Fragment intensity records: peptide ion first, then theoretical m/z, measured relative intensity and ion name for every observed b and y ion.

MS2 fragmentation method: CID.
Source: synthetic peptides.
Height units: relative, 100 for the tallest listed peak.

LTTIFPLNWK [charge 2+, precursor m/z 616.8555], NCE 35
215.139 7 b2
316.187 3 b3
329.190 1 y5(2+)
333.192 4 y2
402.724 6 y6(2+)
429.271 13 b4
447.235 3 y3
459.266 1 y7(2+)
509.790 15 y8(2+)
560.313 4 y9(2+)
560.319 4 y4
576.339 13 b5
657.372 55 y5
673.392 1 b6
786.476 3 b7
804.440 100 y6
900.519 3 b8
917.524 14 y7
1018.572 31 y8
1086.598 1 b9
1119.620 1 y9

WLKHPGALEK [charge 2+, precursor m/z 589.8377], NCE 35
259.153 1 y5(2+)
276.155 4 y2
300.171 20 b2
331.692 1 b5(2+)
360.203 1 b6(2+)
376.208 8 y7(2+)
389.239 4 y3
395.722 1 b7(2+)
428.266 10 b3
440.256 26 y8(2+)
452.264 2 b8(2+)
460.277 3 y4
496.798 12 y9(2+)
517.298 30 y5
565.325 9 b4
614.351 100 y6
662.377 3 b5
719.399 2 b6
751.410 93 y7
790.436 3 b7
879.505 59 y8
903.520 8 b8
992.589 5 y9
1032.562 18 b9

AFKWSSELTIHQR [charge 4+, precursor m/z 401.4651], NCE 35
147.417 4 y3(3+)
152.092 1 y2(2+)
174.108 1 b3(2+)
175.119 21 y1
185.112 4 y4(3+)
219.113 23 b2
220.622 5 y3(2+)
256.489 5 y6(3+)
267.147 4 b4(2+)
277.164 4 y4(2+)
299.503 4 y7(3+)
303.178 6 y2
310.663 8 b5(2+)
327.688 17 y5(2+)
328.514 11 y8(3+)
347.208 3 b3
354.179 6 b6(2+)
357.524 13 y9(3+)
384.230 100 y6(2+)
418.701 4 b7(2+)
440.236 21 y3
448.751 38 y7(2+)
475.243 1 b8(2+)
492.267 37 y8(2+)
511.272 91 y12(3+)
525.766 3 b9(2+)
533.287 8 b4
535.783 8 y9(2+)
553.320 3 y4
582.308 2 b10(2+)
620.319 6 b5
628.823 8 y10(2+)
654.368 2 y5
692.870 1 y11(2+)
707.351 2 b6
714.867 1 b12(2+)
766.404 1 y12(2+)
836.394 1 b7
1050.526 1 b9

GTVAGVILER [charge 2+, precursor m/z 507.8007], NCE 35
159.076 3 b2
175.119 7 y1
258.145 12 b3
304.162 50 y2
315.203 1 y5(2+)
329.182 47 b4
379.232 1 y7(2+)
386.203 9 b5
417.246 40 y3
428.766 27 y8(2+)
479.290 2 y9(2+)
485.272 40 b6
530.330 61 y4
598.356 29 b7
629.398 20 y5
686.420 100 y6
711.440 37 b8
757.457 43 y7
840.483 13 b9
856.525 9 y8

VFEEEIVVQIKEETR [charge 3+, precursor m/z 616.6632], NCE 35
175.119 1 y1
247.144 7 b2
276.167 2 y2
376.187 4 b3
388.219 2 y6(2+)
405.209 1 y3
452.248 2 y7(2+)
501.783 5 y8(2+)
505.229 2 b4
534.252 3 y4
551.317 9 y9(2+)
607.859 15 y10(2+)
634.272 1 b5
657.869 1 b11(2+)
662.347 1 y5
672.380 11 y11(2+)
722.390 1 b12(2+)
736.901 17 y12(2+)
747.356 2 b6
775.431 1 y6
786.911 4 b13(2+)
801.423 100 y13(2+)
837.435 1 b14(2+)
846.424 2 b7
874.957 18 y14(2+)
903.489 1 y7
945.493 1 b8
1002.558 1 y8
1073.551 1 b9
1101.626 1 y9
1186.635 1 b10
1314.730 1 b11
1343.753 1 y11
1443.773 1 b12

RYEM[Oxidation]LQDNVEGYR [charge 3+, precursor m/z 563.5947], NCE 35
175.119 5 y1
198.106 1 y3(2+)
225.111 1 b3(2+)
298.628 4 b4(2+)
312.161 5 y5(2+)
320.172 3 b2
338.182 7 y2
355.171 9 b5(2+)
369.182 4 y6(2+)
395.204 22 y3
419.200 26 b6(2+)
449.214 90 b3
476.713 10 b7(2+)
490.725 8 y8(2+)
524.246 73 y4
533.735 23 b8(2+)
547.267 14 y9(2+)
583.269 100 b9(2+)
596.250 19 b4
623.315 11 y5
647.790 19 b10(2+)
676.301 8 b11(2+)
685.306 4 y11(2+)
709.334 15 b5
737.358 10 y6
757.833 14 b12(2+)
837.392 7 b6
852.385 20 y7
952.419 5 b7
980.443 6 y8
1066.462 3 b8
1093.527 1 y9
1165.531 1 b9

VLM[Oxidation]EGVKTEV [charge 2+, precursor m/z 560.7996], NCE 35
213.160 12 b2
247.129 6 y2
288.174 1 y5(2+)
348.177 7 y3
360.195 11 b3
381.206 4 y7(2+)
387.215 9 b7(2+)
437.739 11 b8(2+)
454.723 66 y8(2+)
476.271 95 y4
489.238 19 b4
502.260 100 b9(2+)
511.265 17 y9(2+)
546.259 13 b5
575.340 3 y5
632.361 26 y6
645.328 38 b6
761.404 21 y7
773.423 8 b7
874.470 19 b8
908.439 28 y8
1003.513 28 b9
1021.523 1 y9

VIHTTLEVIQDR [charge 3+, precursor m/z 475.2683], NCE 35
175.119 3 y1
209.606 3 y3(2+)
213.160 4 b2
266.148 32 y4(2+)
290.146 13 y2
315.682 37 y5(2+)
333.203 5 b6(2+)
350.219 1 b3
380.203 7 y6(2+)
397.724 34 b7(2+)
418.204 100 y3
436.745 2 y7(2+)
447.258 91 b8(2+)
451.266 7 b4
487.269 1 y8(2+)
503.800 56 b9(2+)
531.289 66 y4
552.314 2 b5
567.830 7 b10(2+)
606.323 3 y10(2+)
625.343 2 b11(2+)
630.357 28 y5
662.865 2 y11(2+)
665.398 10 b6
759.400 6 y6
794.441 41 b7
893.509 42 b8
973.531 1 y8
1006.593 2 b9

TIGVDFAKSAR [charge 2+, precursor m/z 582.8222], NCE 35
175.119 2 y1
215.139 10 b2
246.156 2 y2
272.160 10 b3
333.188 11 y3
340.198 3 y6(2+)
371.229 4 b4
397.711 6 y7(2+)
447.246 10 y8(2+)
460.248 1 b9(2+)
461.283 11 y4
475.756 100 y9(2+)
486.256 6 b5
495.766 1 b10(2+)
532.298 24 y10(2+)
532.320 24 y5
633.324 2 b6
679.389 21 y6
704.361 3 b7
794.416 42 y7
832.456 2 b8
893.484 5 y8
919.488 1 b9
950.505 59 y9
990.525 2 b10
1063.589 1 y10

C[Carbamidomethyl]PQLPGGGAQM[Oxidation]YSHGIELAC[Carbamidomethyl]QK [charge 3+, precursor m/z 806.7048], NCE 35
258.091 1 b2
275.171 1 y2
310.165 1 y5(2+)
386.149 6 b3
431.229 2 y7(2+)
435.202 1 y3
499.233 10 b4
506.239 1 y4
528.269 1 y9(2+)
571.785 1 y10(2+)
596.286 1 b5
619.323 3 y5
653.308 1 b6
653.316 1 y11(2+)
710.329 1 b7
726.834 1 y12(2+)
748.366 4 y6
767.350 1 b8
779.332 8 b15(2+)
826.382 1 y14(2+)
835.874 3 b16(2+)
838.388 1 b9
854.893 1 y15(2+)
861.450 1 y7
883.403 2 y16(2+)
900.396 1 b17(2+)
911.914 2 y17(2+)
918.471 3 y8
956.938 1 b18(2+)
960.441 100 y18(2+)
966.446 1 b10
992.456 1 b19(2+)
1016.983 7 y19(2+)
1055.530 1 y9
1072.472 9 b20(2+)
1081.012 5 y20(2+)
1113.482 1 b11
1129.538 1 y21(2+)
1136.501 2 b21(2+)
1142.562 1 y10
1276.545 1 b12
1305.626 1 y11
1363.577 1 b13
1452.661 1 y12
1557.657 1 b15
1580.720 1 y13
1651.757 1 y14
1708.778 1 y15

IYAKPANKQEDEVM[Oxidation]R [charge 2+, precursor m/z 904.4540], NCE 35
277.155 5 b2
322.154 1 y2
348.192 8 b3
421.223 3 y3
476.287 4 b4
525.748 1 y8(2+)
550.265 20 y4
573.340 1 b5
582.769 1 y9(2+)
618.288 1 y10(2+)
644.377 2 b6
665.292 5 y5
666.814 11 y11(2+)
730.862 17 y12(2+)
743.880 1 b13(2+)
758.420 3 b7
766.380 15 y13(2+)
794.335 4 y6
817.398 1 b14(2+)
847.912 7 y14(2+)
886.515 9 b8
922.393 7 y7
1014.573 1 b9
1050.488 5 y8
1143.616 6 b10
1164.531 5 y9
1235.568 4 y10
1258.643 30 b11
1332.621 100 y11
1387.685 5 b12
1460.716 1 y12
1486.754 2 b13
1531.753 1 y13
1633.789 2 b14
1694.817 1 y14

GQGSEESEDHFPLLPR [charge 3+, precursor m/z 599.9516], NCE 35
175.119 1 y1
186.087 4 b2
243.109 1 b3
272.172 1 y2
298.200 3 y5(2+)
330.141 1 b4
371.734 1 y6(2+)
385.256 1 y3
440.264 2 y7(2+)
459.183 1 b5
497.777 4 y8(2+)
562.298 3 y9(2+)
588.226 100 b6
595.393 7 y5
605.814 3 y10(2+)
650.757 1 b12(2+)
670.336 8 y11(2+)
675.258 1 b7
707.299 1 b13(2+)
734.857 11 y12(2+)
742.461 2 y6
778.373 13 y13(2+)
804.301 1 b8
806.884 80 y14(2+)
812.368 1 b15(2+)
879.520 1 y7
919.328 1 b9
994.547 1 y8
1056.386 1 b10
1123.589 1 y9
1203.455 1 b11